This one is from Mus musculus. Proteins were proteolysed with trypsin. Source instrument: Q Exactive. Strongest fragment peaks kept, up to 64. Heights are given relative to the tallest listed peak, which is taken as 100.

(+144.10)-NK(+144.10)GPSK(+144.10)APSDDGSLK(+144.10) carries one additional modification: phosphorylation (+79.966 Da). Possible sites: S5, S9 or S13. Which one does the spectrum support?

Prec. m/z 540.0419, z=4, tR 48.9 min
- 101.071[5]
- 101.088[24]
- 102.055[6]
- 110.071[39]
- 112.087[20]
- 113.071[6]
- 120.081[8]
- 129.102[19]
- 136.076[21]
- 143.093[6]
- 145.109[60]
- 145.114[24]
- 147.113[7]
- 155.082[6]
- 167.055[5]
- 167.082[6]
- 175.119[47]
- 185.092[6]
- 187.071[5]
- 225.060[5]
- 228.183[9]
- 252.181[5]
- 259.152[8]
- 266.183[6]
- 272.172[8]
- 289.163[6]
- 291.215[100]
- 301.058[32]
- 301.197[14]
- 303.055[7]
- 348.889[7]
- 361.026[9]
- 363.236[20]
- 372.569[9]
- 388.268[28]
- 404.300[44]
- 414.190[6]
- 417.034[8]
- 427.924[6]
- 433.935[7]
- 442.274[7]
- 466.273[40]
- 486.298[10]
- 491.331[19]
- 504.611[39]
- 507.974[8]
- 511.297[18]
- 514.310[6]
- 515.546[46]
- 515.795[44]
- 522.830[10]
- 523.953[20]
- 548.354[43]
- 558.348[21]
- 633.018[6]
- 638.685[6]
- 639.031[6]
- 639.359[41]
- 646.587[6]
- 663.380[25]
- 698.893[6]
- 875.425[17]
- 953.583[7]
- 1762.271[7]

Position of the modification: S9. Written out: (+144.10)-NK(+144.10)GPSK(+144.10)APS(+79.97)DDGSLK(+144.10). The modification must be on S9, not on S5, to fit b7^3 at 372.569, b6^2 at 522.830 and b7^2 at 558.348. Modification at S9 explains y3 at 491.331, y4 at 548.354 and y5 at 663.380; modification at S13 does not.

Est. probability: 99%
Assigned peaks: 145.109 (whole tag), 259.152 (b1), 291.215 (y1), 348.889 (b6^3), 372.569 (b7^3), 404.300 (y2), 491.331 (y3), 514.310 (int K(+144.10)GPS), 515.546 (precursor-H3PO4^4), 515.795 (precursor-H3PO4^4 13C), 522.830 (b6^2), 548.354 (y4), 558.348 (b7^2), 663.380 (y5), 698.893 (b10-H3PO4^2)